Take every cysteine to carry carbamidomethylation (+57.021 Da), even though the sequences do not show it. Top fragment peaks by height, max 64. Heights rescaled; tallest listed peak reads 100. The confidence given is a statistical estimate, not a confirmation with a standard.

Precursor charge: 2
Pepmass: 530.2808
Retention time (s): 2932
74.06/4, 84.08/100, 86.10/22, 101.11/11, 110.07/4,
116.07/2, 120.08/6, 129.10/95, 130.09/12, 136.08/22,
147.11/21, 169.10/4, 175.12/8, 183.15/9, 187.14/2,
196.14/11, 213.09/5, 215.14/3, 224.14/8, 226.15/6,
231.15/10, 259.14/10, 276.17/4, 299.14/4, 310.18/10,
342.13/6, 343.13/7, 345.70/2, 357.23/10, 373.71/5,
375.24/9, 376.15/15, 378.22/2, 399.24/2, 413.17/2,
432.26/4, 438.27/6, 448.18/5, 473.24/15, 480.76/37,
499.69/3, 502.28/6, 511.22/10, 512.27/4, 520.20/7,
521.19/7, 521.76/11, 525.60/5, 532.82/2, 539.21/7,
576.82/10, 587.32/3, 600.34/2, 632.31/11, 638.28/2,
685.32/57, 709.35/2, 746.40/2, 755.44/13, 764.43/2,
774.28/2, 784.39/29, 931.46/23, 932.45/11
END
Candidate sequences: {"KFVPDYYK": "high, 99%"}
Modified residues: none | Chemical formula: C53H74N10O13 | Calculated monoisotopic mass: 1058.5437 Da | Backbone bonds with an ion: 6 of 7 | Order not shown by the fragments: P4-D5
Explained peaks: [(84.08, "imm(K-17)"), (129.10, "y1-18"), (685.32, "y5"), (784.39, "y6"), (931.46, "y7"), (136.08, "imm(Y)"), (147.11, "y1"), (473.24, "y3"), (376.15, "internal PDY"), (130.09, "y1-17"), (101.11, "a1"), (521.76, "prec-17^2"), (259.14, "b2-17"), (357.23, "b3-18"), (310.18, "y2"), (375.24, "b3"), (539.21, "internal PDYY"), (120.08, "imm(F)"), (276.17, "b2"), (587.32, "b5")]

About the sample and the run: Biological source: Homo sapiens. Sample details: strain: HEK293T; material: cells. The protein sample was treated with trypsin for digestion. Which fragmentation method? HCD.